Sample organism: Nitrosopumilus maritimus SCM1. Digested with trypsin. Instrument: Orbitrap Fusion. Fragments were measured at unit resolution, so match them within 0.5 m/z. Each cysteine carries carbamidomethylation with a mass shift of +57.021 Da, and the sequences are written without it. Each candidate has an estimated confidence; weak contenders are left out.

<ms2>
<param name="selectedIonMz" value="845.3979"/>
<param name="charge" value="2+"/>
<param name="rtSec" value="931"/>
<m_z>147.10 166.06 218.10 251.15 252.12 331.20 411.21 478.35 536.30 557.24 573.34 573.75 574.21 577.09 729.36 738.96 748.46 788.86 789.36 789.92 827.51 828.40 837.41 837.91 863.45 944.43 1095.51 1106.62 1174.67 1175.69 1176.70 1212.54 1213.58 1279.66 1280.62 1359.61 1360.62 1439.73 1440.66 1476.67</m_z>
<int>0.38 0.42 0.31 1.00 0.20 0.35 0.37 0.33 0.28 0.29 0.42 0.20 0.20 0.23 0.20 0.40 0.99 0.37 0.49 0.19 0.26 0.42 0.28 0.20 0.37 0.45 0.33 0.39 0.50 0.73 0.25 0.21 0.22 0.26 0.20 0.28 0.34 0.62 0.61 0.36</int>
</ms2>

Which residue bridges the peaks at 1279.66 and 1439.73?
Observed difference: 160.07. Matching residue: cysteine (C) with carbamidomethylation. Residue mass: 160.03.

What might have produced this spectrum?
LHCNACNQDVFLAK 99%

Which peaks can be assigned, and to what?
y1 = 147.10, y2 = 218.10, b2 = 251.15, y3 = 331.20, b3 = 411.21, y4 = 478.35, b9^2+ = 557.24, y13^2+ = 788.86, b10 = 1212.54, y11 = 1279.66, y11 M+1 = 1280.62, b11 = 1359.61, y12 = 1439.73, y12 M+1 = 1440.66

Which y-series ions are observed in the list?
y1, y2, y3, y4, y11, y12 and y13.

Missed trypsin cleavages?
Zero.

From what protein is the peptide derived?
Uncharacterized protein (Nmar_0499, A9A1A9), residues 86 to 99.